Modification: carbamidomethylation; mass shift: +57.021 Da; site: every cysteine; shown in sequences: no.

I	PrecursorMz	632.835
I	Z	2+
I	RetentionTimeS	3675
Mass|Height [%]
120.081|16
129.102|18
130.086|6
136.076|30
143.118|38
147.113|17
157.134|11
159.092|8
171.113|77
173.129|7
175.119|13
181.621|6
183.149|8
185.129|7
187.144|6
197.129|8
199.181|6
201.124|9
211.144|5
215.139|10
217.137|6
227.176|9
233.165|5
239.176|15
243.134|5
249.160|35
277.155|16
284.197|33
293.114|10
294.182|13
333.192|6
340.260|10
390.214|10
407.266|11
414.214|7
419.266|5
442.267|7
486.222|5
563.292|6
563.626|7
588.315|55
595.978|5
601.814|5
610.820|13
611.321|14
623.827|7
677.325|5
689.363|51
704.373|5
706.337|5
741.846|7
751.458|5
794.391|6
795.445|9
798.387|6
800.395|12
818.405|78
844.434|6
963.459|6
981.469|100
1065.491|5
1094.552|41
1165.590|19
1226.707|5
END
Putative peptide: VALYETPTGWK, probability 99%
Molecular formula: C60H89N13O17; Theoretical neutral mass: 1263.6499 Da; Backbone bonds with an ion: 9 of 10
Annotated peaks: 129.102 -> y1-H2O; 130.086 -> y1-NH3; 136.076 -> imm(Y); 143.118 -> a2; 147.113 -> y1; 157.134 -> internal AL-CO; 159.092 -> imm(W); 171.113 -> b2; 185.129 -> internal AL; 249.160 -> internal LY-CO; 277.155 -> internal LY; 284.197 -> b3; 293.114 -> internal YE; 333.192 -> y2; 390.214 -> y3; 588.315 -> y5; 623.827 -> precursor-H2O²⁺; 689.363 -> y6; 800.395 -> y7-H2O; 818.405 -> y7; 963.459 -> y8-H2O; 981.469 -> y8; 1094.552 -> y9; 1165.590 -> y10

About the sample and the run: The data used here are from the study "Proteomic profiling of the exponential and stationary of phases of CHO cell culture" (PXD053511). The analysed material came from Cricetulus griseus. Sample details: strain: CHO-K1GS (non-antibody producing); material: cell pellet; medium: CD FortiCHO with 4 mM L-glutamine; treatment: cycloheximide before harvest; dose: 100 µg/ml for 5 min; time: 96 h (exponential phase). For digestion, trypsin was used. MS instrument: Orbitrap Eclipse | fragmentation: HCD.